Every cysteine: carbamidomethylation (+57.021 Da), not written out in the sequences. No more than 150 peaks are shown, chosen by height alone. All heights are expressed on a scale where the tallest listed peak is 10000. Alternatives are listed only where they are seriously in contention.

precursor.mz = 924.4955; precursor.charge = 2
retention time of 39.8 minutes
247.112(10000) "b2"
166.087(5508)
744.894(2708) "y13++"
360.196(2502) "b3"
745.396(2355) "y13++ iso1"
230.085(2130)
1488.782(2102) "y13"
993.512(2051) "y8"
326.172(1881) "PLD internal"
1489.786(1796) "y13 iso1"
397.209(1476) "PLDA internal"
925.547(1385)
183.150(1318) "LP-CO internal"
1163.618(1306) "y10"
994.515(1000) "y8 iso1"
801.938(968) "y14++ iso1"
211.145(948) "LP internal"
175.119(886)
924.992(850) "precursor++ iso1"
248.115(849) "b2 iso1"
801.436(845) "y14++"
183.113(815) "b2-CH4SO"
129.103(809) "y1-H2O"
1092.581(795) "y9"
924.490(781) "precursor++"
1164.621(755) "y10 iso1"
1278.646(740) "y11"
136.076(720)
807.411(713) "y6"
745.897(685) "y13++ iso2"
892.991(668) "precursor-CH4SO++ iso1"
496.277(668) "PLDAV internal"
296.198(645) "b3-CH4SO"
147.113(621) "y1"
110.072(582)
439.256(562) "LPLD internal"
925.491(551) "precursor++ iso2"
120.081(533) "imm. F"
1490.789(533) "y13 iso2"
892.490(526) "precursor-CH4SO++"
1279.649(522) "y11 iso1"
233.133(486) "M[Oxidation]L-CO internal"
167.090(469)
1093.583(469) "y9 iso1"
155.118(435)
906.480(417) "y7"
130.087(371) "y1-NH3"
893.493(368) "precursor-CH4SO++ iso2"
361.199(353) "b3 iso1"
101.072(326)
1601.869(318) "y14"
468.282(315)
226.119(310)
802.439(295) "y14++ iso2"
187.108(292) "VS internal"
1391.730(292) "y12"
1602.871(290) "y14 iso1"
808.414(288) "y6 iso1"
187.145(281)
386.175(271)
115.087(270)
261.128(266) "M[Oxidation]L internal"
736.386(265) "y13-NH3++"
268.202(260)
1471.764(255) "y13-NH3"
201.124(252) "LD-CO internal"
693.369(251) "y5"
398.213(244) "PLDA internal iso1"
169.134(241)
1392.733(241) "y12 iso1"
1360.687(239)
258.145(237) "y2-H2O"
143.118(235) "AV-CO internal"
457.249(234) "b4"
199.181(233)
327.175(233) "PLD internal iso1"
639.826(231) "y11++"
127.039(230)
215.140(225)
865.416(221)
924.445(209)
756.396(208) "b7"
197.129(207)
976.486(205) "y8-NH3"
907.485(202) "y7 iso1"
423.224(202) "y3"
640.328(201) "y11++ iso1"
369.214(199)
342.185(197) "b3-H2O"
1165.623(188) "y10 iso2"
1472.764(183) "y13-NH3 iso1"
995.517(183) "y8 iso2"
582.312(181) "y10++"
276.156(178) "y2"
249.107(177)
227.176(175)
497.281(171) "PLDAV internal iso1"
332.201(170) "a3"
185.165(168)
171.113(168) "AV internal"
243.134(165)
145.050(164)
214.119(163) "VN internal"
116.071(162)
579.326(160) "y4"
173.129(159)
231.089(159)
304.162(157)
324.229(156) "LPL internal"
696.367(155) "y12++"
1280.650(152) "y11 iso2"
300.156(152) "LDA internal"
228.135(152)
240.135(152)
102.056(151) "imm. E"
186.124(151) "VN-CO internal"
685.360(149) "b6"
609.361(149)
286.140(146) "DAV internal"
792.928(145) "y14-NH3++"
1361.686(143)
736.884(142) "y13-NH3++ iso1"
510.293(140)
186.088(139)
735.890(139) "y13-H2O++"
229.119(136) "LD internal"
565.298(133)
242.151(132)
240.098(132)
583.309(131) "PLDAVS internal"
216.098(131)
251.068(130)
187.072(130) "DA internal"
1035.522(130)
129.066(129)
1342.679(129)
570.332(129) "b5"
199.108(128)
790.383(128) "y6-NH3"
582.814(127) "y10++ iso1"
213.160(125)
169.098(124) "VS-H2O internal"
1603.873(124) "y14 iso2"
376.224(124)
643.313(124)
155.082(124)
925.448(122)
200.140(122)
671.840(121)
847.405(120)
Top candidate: VM[Oxidation]LPLDAVSVNNRFEK - 99%
Mods: oxidation on M2 | Formula: C81H134N22O25S | Precursor error: +8.3 ppm | Matched intensity: 74% | Cleavages seen: 14 of 15 | Neutral mass: 1846.976 Da | Termini: one end was not made by the enzyme

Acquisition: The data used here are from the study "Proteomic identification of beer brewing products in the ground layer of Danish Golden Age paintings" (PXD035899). Conditions of this sample: material: painting ground layer (canvas). Enzyme used for proteolysis: trypsin. Instrument: Q Exactive HF; fragmentation: HCD.